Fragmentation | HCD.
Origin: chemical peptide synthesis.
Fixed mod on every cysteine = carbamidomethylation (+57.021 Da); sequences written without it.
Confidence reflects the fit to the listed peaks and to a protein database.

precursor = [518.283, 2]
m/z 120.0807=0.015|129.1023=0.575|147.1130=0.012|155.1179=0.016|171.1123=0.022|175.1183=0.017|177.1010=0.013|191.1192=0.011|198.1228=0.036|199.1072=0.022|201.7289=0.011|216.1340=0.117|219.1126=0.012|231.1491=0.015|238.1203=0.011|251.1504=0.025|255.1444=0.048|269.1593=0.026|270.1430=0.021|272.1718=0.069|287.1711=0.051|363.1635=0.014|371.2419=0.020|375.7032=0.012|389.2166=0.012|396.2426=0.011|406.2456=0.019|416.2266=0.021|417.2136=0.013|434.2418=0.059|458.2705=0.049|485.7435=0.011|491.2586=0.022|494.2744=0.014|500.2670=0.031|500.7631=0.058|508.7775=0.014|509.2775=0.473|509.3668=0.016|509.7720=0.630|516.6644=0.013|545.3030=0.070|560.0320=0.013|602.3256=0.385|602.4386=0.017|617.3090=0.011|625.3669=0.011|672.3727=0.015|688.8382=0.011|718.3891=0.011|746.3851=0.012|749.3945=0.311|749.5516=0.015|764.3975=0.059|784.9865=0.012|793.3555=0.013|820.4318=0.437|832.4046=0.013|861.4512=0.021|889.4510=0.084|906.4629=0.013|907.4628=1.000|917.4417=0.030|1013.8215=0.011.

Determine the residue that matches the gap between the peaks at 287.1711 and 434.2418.
Spacing 147.0707 -> phenylalanine (F), residue mass 147.0684.

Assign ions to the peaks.
y1 (175.12) | y2 (272.17) | y3 (371.24) | y4 (458.27) | y5 (545.30) | y6 (602.33) | y7 (749.39) | y8 (820.43) | y9 (907.46) | b2 (216.13) | b3 (287.17) | b4 (434.24) | b5 (491.26) | b8 (764.40) | b9 (861.45) | y2-NH3 (255.14) | y9-H2O (889.45) | b2-H2O (198.12) | b2-NH3 (199.11) | b3-H2O (269.16) | b3-NH3 (270.14) | b4-H2O (416.23) | b4-NH3 (417.21) | b8-H2O (746.39) | a4 (406.25) | precursor-H2O++ (509.28) | precursor-NH3++ (509.77) | int AF-CO (191.12) | int AF (219.11) | int SAFG (363.16) | F immonium (120.08)

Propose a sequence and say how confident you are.
KSAFGSSVPR (99%)

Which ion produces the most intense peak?
The identity of the m/z 907.4628 peak is y9: the last 9 residues (SAFGSSVPR), charge 1+.